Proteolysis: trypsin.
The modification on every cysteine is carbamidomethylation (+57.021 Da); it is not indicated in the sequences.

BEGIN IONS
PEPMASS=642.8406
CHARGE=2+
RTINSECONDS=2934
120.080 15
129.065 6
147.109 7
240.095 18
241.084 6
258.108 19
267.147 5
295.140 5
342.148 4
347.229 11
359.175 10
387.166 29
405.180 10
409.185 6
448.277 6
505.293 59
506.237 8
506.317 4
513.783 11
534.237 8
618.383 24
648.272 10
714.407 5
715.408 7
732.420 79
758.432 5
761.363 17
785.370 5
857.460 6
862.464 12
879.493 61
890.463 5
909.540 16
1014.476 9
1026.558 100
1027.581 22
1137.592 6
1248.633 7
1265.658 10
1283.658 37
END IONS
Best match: EQFFNLGTSIK isolated at M+1
Probability correct: 0.90
Modified residues: none
Elemental formula: C59H90N14O18
Theoretical neutral mass: 1282.6558 Da
Intensity explained: 80%
Bond coverage: 7 of 10
Precursor neutral mass: 1283.667 Da (M+1 peak)
Residues whose order the peaks leave open: E1-Q2, S9-K11
Marked peaks: 347.23: y3, 448.28: y4, 505.29: y5, 618.38: y6, 732.42: y7, 879.49: y8, 1026.56: y9, 513.78: y9^2, 258.11: b2, 405.18: b3, 714.41: y7-18, 715.41: y7-17, 862.46: y8-17, 1137.59: y10-17, 240.10: b2-18, 241.08: b2-17, 387.17: b3-18, 534.24: b4-18, 648.27: b5-18, 761.36: b6-18, 1283.66: p, 409.19: int. FFN, 120.08: F immonium